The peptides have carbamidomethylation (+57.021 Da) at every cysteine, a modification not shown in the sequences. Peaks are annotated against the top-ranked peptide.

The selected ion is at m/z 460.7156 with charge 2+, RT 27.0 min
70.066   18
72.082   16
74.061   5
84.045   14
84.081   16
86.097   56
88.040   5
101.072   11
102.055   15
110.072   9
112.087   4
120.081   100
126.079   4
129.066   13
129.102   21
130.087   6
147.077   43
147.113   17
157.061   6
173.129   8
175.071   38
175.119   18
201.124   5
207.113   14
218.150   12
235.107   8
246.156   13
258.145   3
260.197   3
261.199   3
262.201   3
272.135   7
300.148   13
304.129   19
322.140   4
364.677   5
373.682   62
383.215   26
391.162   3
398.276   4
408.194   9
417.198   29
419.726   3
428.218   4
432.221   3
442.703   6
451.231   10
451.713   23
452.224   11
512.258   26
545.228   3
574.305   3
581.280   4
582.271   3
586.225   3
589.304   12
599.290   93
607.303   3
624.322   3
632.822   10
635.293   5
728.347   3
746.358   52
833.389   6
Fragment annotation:
110.072: immonium H
112.087: immonium R-17
120.081: immonium F
147.077: a2
157.061: b2-18
175.071: b2
175.119: y1
207.113: SF-28 internal
235.107: SF internal
246.156: y2
300.148: y5(2+)
304.129: b3-18
322.140: b3
364.677: y6-18(2+)
373.682: y6(2+)
383.215: y3
391.162: b4-18
408.194: y7-18(2+)
417.198: y7(2+)
451.713: parent-18(2+)
512.258: y4
581.280: y5-18
599.290: y5
728.347: y6-18
746.358: y6
833.389: y7
Candidates:
#1 SSFSQ(deam)HAR | 0.99
Monoisotopic mass: 919.4148 Da; Bond coverage: 7 of 7; Species: Homo sapiens; Precursor neutral mass: 919.417 Da; Order not fixed by the main ion series: none

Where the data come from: Species sampled: Homo sapiens. Conditions of this sample: material: glioblastoma cell line cells. For these spectra the fragmentation method was HCD.